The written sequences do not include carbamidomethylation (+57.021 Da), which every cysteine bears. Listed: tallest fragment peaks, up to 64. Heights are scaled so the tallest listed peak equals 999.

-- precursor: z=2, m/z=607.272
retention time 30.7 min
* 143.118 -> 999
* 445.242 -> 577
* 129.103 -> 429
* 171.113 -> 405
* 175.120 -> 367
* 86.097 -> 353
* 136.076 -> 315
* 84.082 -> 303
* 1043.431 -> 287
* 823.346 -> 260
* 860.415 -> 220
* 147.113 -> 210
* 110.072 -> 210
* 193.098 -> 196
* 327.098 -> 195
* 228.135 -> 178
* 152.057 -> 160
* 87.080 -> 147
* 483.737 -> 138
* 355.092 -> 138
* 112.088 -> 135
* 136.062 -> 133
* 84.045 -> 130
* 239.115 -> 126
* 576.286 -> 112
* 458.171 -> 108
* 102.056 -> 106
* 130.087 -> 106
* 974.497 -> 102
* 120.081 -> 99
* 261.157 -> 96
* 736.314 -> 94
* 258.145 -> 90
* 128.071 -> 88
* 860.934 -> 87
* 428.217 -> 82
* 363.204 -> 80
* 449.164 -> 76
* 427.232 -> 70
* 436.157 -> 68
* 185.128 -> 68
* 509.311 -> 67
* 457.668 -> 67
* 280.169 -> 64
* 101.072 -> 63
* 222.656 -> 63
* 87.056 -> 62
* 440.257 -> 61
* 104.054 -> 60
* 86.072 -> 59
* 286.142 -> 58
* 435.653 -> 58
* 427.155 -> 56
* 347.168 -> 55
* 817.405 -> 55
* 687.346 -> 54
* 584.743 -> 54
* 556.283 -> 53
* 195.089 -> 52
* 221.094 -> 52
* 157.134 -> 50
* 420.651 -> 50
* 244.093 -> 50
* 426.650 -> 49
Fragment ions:
- 84.082: immonium K-NH3
- 87.056: immonium N
- 104.054: immonium M
- 129.103: y1-H2O
- 130.087: y1-NH3
- 136.076: immonium Y
- 143.118: a2
- 147.113: y1
- 171.113: b2
- 193.098: int GY-CO
- 221.094: int GY
- 228.135: b3
- 261.157: y2
- 427.232: y4-H2O
- 428.217: y4-NH3
- 445.242: y4
- 576.286: y5
- 736.314: y6
- 823.346: y7
- 1043.431: y9
Peptide call: AVGYSCMPSNK
How sure: secure
Next best: nothing close
PTMs: only the fixed ones; Calculated mass: 1212.5267 Da; Intensity explained: 52%; Bond coverage: 8 of 10; From protein: Nucleoporin p54 (NUP54, Q7Z3B4); Location: 175-185; Protein's organism: Homo sapiens; Observed mass: 1212.529 Da

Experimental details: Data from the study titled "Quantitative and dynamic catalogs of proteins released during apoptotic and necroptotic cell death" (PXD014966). Origin (species): Homo sapiens. Conditions of this sample: time: 3 h; method: label-free. Protease for the digest: trypsin. Fragmentation method: HCD.